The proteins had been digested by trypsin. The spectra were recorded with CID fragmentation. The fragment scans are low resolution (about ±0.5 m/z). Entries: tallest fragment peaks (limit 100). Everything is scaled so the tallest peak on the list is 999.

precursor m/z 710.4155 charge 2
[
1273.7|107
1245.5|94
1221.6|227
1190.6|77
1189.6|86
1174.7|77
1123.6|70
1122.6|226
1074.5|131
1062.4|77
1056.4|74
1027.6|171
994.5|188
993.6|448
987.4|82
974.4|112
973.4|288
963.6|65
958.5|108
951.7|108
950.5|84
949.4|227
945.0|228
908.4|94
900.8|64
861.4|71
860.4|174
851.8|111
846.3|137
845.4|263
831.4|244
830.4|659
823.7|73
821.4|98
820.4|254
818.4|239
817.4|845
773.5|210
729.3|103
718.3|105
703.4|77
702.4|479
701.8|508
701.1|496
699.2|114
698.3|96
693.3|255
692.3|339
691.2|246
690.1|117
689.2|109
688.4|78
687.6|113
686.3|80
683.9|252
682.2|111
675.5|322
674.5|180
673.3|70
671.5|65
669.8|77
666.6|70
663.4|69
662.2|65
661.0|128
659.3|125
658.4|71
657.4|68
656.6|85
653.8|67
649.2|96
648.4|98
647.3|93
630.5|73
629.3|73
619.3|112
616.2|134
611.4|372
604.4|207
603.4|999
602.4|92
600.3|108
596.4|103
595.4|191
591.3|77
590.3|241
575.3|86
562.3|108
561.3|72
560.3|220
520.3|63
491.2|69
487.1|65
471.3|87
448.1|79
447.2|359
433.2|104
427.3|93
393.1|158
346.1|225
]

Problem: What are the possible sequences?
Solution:
  VVVEYGAVPIFVK - 99%

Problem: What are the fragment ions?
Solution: 393.1 [y3], 427.3 [b4], 562.3 [a5], 590.3 [b5], 591.3 [b5 isotope], 603.4 [y5], 604.4 [y5 isotope], 611.4 [y11++], 629.3 [b6-H2O], 647.3 [b6], 661.0 [y12++], 701.8 [p-H2O++], 702.4 [y6], 703.4 [y6 isotope], 718.3 [b7], 773.5 [y7], 817.4 [b8], 818.4 [b8 isotope], 830.4 [y8], 831.4 [y8 isotope], 993.6 [y9], 994.5 [y9 isotope], 1027.6 [b10], 1122.6 [y10], 1123.6 [y10 isotope], 1174.7 [b11], 1221.6 [y11], 1273.7 [b12]

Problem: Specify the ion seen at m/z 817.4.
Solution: The m/z 817.4 peak is b8, meaning the first 8 residues (VVVEYGAV), charge 1+.

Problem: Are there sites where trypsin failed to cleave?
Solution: None were missed.